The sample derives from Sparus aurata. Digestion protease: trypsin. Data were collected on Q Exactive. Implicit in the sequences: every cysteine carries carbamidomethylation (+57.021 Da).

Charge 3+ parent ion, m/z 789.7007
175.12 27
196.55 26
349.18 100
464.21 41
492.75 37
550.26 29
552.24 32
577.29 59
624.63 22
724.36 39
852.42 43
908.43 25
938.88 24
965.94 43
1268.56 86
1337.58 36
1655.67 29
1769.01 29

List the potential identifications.
1. LGEHDIYRN[Deamidated]EGTEQFIDSSR: 98%

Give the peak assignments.
175.12 y1, 349.18 y3, 464.21 y4, 492.75 b8++, 550.26 b9++, 552.24 b5, 577.29 y5, 724.36 y6, 852.42 y7, 908.43 y15++, 965.94 y16++, 1268.56 y11

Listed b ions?
b5, b8 and b9.